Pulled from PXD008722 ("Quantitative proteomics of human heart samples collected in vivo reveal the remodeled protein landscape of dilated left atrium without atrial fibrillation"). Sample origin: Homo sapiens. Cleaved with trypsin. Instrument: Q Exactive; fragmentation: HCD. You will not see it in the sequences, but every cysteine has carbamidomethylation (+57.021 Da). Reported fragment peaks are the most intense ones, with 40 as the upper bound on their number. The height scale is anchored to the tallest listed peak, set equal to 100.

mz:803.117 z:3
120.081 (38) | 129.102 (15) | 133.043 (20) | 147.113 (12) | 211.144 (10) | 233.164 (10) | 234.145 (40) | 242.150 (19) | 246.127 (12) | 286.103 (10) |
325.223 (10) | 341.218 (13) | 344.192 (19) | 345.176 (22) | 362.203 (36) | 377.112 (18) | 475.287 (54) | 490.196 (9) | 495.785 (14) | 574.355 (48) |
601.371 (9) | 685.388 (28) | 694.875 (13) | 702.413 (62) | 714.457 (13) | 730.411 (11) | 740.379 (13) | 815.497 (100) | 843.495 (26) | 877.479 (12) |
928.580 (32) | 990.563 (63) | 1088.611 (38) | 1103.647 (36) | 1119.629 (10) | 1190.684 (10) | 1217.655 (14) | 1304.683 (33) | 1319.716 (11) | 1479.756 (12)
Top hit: IPVKYLEFISECIIQVLQSK
How sure: 99%
Modified residues: only the fixed ones; Chemical formula: C112H183N25O31S; Calculated monoisotopic mass: 2406.3233 Da; Order not fixed by the main ion series: I1-P2, V3-Y5
Assignments: 147.113 [y1], 234.145 [y2], 362.203 [y3], 475.287 [y4], 574.355 [y5], 702.413 [y6], 815.497 [y7], 928.580 [y8], 1088.611 [y9], 1217.655 [y10], 1304.683 [y11], 211.144 [b2], 601.371 [b5], 714.457 [b6], 843.495 [b7], 990.563 [b8], 495.785 [b8++], 1103.647 [b9], 1190.684 [b10], 1319.716 [b11], 1479.756 [b12], 740.379 [b12++], 129.102 [y1-H2O], 344.192 [y3-H2O], 345.176 [y3-NH3], 685.388 [y6-NH3], 242.150 [int IQ], 325.223 [int PVK], 341.218 [int IQV], 377.112 [int SEC], 490.196 [int ISEC], 730.411 [int PVKYLE], 120.081 [imm. F], 133.043 [imm. C(cam)]